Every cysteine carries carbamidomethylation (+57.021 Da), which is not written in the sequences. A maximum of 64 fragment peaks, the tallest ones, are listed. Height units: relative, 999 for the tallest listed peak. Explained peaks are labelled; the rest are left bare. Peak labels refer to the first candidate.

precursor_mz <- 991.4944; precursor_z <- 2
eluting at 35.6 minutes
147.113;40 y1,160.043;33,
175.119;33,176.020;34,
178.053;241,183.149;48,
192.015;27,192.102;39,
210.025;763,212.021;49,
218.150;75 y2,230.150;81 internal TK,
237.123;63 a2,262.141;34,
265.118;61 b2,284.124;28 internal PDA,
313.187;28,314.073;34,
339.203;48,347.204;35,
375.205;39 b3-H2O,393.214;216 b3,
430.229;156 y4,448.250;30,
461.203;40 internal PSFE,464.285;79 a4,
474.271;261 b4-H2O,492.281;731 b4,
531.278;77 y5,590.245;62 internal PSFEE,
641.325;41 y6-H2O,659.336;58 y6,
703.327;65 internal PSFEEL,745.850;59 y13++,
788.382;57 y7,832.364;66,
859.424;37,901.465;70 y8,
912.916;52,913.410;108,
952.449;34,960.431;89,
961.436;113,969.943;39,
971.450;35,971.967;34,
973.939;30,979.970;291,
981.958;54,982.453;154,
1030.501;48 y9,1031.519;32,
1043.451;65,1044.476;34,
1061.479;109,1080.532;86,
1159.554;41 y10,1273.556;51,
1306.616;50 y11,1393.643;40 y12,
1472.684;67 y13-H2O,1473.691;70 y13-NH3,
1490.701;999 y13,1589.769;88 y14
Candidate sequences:
* YTKVPSFEELEQTPDAK: 99%
Modifications: none | Calculated monoisotopic mass: 1980.9680 Da | Backbone bonds with an ion: 14 of 16 | Observed mass: 1980.974 Da

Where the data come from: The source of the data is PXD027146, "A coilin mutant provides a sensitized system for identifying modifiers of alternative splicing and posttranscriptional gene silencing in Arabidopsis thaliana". Organism(s): Arabidopsis thaliana. The sample: strain: Col-0; material: seedlings; time: 2 weeks old. Enzyme: trypsin. Setup: Q Exactive, HCD.